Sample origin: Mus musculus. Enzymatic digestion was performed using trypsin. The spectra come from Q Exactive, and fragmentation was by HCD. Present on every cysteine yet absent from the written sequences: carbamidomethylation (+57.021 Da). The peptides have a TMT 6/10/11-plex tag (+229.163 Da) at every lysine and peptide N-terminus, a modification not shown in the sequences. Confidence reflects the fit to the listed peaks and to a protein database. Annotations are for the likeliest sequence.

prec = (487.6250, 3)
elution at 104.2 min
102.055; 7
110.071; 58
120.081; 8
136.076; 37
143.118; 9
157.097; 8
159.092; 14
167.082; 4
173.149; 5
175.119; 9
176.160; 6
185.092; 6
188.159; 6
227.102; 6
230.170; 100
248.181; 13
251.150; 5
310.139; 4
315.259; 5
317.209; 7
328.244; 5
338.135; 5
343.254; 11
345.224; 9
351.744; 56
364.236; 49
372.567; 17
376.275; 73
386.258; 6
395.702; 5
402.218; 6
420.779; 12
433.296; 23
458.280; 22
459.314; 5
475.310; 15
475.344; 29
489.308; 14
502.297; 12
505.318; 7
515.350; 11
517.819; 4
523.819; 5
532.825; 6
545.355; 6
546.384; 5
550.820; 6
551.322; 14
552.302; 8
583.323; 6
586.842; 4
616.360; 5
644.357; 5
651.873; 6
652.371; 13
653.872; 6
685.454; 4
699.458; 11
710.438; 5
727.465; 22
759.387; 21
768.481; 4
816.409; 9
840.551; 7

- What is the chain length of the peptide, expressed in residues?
  It has 8 residues.

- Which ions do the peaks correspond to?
  376.275 (y1 +K), 351.744 (y4++ +GIR), 502.297 (y6++ +WD), 343.254 (b1 +L), 458.280 (b2 +D), 644.357 (b3 +W), 759.387 (b4 +D), 816.409 (b5 +G), 515.350 (y2-NH3), 685.454 (y4-NH3), 315.259 (a1), 616.360 (a3), 159.092 (imm(W)), 230.170 (tag ion)

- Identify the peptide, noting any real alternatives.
  * LDWDGIRK: 98%